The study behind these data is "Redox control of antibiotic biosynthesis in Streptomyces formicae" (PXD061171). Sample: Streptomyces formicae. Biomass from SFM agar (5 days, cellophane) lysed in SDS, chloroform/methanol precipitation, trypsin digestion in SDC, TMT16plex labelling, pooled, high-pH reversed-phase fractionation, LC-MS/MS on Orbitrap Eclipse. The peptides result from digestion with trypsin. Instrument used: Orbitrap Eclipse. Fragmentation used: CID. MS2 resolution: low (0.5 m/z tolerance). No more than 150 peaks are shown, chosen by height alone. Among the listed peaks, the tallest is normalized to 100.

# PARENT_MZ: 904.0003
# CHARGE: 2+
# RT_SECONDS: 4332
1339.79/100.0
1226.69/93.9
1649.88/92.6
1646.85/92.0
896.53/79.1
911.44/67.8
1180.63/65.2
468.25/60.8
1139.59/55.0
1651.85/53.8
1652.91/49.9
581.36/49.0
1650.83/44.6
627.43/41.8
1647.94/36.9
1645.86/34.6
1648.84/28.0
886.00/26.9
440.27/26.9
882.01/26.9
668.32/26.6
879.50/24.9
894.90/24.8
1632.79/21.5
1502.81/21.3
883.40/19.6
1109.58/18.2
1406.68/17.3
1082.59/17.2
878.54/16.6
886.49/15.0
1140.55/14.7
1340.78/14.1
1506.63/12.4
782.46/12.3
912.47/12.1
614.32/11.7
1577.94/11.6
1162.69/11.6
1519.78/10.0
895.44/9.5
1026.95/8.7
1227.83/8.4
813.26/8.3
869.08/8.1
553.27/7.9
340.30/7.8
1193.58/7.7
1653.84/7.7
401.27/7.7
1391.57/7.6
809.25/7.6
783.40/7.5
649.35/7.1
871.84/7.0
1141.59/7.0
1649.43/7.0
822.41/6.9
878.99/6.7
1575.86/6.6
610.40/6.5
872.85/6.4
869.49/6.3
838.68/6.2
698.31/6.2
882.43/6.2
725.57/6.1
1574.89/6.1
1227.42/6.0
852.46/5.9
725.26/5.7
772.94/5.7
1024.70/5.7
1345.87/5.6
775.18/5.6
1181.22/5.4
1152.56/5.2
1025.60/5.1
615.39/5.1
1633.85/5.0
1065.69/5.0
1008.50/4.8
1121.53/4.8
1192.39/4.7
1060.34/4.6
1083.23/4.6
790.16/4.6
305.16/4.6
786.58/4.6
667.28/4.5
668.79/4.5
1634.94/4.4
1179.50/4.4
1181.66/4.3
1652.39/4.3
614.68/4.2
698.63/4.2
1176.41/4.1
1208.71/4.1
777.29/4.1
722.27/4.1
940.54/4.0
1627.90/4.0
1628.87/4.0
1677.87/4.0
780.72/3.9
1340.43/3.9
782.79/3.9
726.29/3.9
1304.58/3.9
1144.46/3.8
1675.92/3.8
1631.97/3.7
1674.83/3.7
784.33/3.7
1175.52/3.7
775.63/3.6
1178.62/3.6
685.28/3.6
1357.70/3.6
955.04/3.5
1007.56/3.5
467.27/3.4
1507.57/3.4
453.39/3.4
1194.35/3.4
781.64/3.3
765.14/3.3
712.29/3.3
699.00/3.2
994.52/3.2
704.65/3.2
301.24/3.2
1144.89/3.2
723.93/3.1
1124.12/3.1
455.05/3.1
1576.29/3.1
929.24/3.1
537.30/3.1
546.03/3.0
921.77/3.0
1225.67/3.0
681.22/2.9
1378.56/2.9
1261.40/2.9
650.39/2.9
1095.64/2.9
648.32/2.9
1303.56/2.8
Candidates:
1. [TMTpro]-YLSGGEPTAPEIIR [99%]
Modifications: a TMTpro tag on the N-terminus
Theoretical neutral mass: 1805.9848 Da
Precursor mass error: +0.7 ppm
Matched intensity: 47%
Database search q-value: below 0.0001
Source protein: GCN5-related N-acetyltransferase (KY5_0219, A0A291Q154)
Residues: 35-48
Observed mass: 1805.986 Da
Peak labels: 401.27 y3+, 440.27 a1+, 468.25 b1+, 553.27 a2+, 581.36 b2+, 610.40 y5-NH3+, 614.32 y12++, 627.43 y5+, 668.32 b3+, 782.46 b5+, 878.54 y8-H2O+, 879.50 y8-NH3+, 883.40 a6+, 894.90 precursor-H2O++, 896.53 y8+, 911.44 b6+, 912.47 b6+ 13C, 1007.56 y9-H2O+, 1082.59 y10+, 1109.58 b8+, 1139.59 y11+, 1140.55 y11+ 13C, 1162.69 b9-H2O+, 1180.63 b9+, 1208.71 y12-H2O+, 1226.69 y12+, 1339.79 y13+, 1406.68 b11+, 1519.78 b12+, 1632.79 b13+, 1633.85 b13+ 13C